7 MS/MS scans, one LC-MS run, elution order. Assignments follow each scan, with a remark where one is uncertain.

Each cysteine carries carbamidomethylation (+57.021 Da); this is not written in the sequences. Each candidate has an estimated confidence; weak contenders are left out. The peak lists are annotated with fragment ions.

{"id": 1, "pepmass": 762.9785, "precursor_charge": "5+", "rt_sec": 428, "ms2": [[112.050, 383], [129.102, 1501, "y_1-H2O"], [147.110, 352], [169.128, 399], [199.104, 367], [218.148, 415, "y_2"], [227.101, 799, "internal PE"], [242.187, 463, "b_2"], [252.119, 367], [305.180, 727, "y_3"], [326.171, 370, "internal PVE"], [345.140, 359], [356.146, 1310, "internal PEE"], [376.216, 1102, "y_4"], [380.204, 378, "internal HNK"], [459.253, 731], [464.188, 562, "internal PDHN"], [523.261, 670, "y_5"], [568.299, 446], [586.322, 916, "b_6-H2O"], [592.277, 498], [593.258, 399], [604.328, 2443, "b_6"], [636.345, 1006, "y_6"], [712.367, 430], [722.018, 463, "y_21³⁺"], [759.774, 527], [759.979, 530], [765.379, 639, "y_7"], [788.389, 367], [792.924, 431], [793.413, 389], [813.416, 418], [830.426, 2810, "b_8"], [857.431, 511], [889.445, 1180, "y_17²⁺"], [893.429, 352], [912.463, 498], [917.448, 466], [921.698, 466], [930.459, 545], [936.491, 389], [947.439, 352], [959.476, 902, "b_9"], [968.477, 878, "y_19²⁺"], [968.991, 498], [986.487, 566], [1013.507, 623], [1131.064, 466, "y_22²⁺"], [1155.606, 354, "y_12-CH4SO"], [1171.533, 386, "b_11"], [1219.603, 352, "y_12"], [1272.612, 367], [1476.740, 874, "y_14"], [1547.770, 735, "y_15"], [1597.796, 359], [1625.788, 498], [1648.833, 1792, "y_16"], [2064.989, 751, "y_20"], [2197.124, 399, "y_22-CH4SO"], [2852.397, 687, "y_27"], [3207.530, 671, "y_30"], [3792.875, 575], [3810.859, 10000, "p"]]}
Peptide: KLSSSTPEEPDHNKPVEGTETATRPATNAELM[Oxidation]ASAK
Certainty: 99%
Modifications: oxidation on M32
Elemental formula: C158H260N46O61S
Calculated monoisotopic mass: 3809.8378 Da
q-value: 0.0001

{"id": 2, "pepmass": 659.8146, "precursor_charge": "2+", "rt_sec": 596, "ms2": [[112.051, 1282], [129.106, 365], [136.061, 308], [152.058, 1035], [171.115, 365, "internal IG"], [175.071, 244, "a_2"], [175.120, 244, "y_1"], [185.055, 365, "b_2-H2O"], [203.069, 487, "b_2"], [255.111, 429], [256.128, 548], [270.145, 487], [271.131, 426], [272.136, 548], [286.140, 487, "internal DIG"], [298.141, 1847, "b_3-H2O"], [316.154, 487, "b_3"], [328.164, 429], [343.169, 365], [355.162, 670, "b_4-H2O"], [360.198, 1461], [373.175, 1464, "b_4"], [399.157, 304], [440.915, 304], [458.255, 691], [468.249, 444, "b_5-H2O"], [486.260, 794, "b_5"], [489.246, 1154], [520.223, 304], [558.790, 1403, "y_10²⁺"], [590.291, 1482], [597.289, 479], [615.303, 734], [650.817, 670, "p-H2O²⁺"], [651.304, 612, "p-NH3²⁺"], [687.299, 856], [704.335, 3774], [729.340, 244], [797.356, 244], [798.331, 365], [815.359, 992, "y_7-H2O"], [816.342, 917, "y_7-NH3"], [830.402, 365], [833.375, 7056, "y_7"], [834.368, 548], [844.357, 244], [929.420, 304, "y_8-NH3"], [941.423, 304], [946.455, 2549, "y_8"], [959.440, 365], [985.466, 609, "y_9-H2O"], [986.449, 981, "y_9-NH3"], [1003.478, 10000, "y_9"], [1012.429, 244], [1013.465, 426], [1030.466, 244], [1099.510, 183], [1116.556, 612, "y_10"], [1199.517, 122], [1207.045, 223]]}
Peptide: SDIGIGEDDNKR
Certainty: 75%
Other candidates: something unlisted - 25%

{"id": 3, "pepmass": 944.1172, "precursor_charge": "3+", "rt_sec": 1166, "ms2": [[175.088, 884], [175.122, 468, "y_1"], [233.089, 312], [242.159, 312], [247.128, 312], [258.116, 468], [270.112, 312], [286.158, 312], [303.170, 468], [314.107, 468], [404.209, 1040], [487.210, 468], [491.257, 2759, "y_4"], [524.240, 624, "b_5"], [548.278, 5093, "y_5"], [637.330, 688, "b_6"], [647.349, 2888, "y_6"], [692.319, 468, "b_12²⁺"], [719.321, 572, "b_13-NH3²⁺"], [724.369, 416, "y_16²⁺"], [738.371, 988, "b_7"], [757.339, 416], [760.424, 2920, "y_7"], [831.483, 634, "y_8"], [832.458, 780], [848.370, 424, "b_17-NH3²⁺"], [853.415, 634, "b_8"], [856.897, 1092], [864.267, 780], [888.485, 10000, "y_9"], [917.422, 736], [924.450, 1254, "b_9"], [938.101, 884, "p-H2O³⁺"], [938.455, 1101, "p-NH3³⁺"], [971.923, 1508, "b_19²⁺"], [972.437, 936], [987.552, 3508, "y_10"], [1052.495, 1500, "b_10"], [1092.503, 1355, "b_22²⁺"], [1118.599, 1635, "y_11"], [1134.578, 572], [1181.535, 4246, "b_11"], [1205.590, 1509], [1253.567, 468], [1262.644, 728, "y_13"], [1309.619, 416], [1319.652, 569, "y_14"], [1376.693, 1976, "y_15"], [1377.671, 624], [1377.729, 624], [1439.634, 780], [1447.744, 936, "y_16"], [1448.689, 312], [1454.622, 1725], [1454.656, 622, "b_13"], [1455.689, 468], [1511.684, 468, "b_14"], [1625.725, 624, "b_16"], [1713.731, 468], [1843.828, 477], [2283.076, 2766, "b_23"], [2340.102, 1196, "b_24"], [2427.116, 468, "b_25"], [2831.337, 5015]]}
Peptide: DAVTHLTDAQEW[Oxidation]AGGGSMVGALVGSTQR
Certainty: 99%
Modifications: oxidation on W12
Elemental formula: C118H188N36O43S
Calculated monoisotopic mass: 2829.3352 Da

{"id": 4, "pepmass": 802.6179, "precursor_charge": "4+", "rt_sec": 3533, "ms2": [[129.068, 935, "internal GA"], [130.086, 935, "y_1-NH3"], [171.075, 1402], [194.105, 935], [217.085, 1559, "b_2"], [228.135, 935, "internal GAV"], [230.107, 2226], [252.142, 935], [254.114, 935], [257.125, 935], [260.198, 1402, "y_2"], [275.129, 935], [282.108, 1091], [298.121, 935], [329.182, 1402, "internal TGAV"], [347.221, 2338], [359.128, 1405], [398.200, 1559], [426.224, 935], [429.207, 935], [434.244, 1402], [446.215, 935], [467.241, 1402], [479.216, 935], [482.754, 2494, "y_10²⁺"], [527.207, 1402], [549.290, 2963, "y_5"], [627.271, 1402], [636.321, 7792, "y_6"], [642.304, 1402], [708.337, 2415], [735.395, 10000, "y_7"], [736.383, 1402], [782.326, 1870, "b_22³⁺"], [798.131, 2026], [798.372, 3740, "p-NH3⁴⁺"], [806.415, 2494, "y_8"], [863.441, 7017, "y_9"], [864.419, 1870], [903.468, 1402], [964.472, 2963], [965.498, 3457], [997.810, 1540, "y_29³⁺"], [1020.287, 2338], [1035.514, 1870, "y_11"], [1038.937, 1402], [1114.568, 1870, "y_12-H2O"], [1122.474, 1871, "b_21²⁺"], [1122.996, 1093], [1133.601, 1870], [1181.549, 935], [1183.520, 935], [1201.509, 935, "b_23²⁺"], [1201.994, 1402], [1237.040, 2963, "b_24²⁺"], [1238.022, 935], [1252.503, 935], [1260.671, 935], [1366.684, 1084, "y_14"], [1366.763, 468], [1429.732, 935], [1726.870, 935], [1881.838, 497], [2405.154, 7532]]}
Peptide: TDGSTT[Phospho]PAYAHGQHHSIFSPATGAVSDSSLK
Certainty: 30%
Other candidates: TDGSTTPAY[Phospho]AHGQHHSIFSPATGAVSDSSLK - 20%; TDGS[Phospho]TTPAYAHGQHHSIFSPATGAVSDSSLK - 15%; TDGST[Phospho]TPAYAHGQHHSIFSPATGAVSDSSLK - 10%; something unlisted - 25%
Too few site-determining ions to place the modification firmly.

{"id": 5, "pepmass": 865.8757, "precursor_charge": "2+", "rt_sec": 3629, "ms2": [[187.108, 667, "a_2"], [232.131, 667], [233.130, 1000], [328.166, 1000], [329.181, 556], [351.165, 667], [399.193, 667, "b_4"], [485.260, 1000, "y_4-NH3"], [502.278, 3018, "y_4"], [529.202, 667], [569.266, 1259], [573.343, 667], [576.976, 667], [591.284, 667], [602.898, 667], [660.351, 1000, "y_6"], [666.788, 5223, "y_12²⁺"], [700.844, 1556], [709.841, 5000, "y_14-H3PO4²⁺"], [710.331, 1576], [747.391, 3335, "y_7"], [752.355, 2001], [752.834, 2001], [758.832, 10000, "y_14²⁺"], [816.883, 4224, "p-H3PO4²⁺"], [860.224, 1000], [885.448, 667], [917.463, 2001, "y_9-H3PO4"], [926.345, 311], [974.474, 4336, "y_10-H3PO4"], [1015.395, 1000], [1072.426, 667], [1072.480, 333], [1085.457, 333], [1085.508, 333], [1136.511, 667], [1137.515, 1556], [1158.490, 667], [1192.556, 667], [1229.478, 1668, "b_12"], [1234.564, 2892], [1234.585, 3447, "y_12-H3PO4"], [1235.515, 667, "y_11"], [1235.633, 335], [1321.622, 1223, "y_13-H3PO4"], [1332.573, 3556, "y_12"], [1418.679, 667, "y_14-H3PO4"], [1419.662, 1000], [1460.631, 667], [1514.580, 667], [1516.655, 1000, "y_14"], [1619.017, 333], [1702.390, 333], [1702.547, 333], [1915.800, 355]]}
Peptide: DVPSPYGS[Phospho]TSSAPVMR
Certainty: 60%
Other candidates: DVPSPYGST[Phospho]SSAPVMR - 35%
Too few site-determining ions to place the modification firmly.

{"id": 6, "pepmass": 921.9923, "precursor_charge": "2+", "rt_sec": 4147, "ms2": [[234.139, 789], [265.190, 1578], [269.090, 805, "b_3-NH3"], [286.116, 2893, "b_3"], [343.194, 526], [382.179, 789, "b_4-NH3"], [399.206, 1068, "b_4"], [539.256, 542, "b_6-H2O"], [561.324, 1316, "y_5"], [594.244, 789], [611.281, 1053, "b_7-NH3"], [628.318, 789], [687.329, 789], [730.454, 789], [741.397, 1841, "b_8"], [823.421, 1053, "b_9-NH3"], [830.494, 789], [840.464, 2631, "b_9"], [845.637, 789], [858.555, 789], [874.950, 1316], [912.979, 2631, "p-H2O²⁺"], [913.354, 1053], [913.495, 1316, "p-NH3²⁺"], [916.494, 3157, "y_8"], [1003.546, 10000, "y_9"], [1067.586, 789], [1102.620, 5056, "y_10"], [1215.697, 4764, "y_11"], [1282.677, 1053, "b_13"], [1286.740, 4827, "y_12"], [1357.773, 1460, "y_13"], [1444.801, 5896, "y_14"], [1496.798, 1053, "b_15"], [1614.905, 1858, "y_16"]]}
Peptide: NNGLSAALVSNLQDVLSK
Certainty: 90%
Modifications: none
Elemental formula: C78H135N23O28
Calculated monoisotopic mass: 1841.9847 Da
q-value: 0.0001

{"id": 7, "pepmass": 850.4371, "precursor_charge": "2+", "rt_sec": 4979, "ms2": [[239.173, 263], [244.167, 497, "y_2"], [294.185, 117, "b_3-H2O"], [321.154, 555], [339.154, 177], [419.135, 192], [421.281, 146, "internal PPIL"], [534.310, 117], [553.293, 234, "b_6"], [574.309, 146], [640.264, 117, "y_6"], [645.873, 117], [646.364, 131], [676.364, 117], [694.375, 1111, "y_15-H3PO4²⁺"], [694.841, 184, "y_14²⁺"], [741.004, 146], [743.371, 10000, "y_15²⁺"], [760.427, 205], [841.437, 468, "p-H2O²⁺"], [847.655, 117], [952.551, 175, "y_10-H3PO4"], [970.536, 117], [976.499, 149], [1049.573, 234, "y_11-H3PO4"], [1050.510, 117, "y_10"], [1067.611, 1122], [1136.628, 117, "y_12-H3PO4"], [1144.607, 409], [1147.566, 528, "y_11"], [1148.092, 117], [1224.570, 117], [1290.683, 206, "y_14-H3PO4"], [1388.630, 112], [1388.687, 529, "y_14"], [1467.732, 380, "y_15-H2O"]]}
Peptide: LTPPGSPPILSASGT[Phospho]PK
Certainty: 55%
Other candidates: LTPPGSPPILSAS[Phospho]GTPK - 25%; something unlisted - 20%
Too few site-determining ions to place the modification firmly.

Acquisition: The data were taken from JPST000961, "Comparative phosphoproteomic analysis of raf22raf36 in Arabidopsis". Organism: Arabidopsis thaliana. The study examines how the Raf-like kinases Raf36 and Raf22, which act downstream of SnRK2 kinases, shape abscisic acid (ABA) signalling in Arabidopsis. Phosphoproteomes of wild-type and raf22raf36-1 double mutant plants were compared to find proteins phosphorylated downstream of these kinases. Phosphopeptide-enriched protein digests from Arabidopsis plants analysed by LC-MS/MS on a TripleTOF 5600. Enzyme used for proteolysis: trypsin. Acquisition instrument: TripleTOF 5600.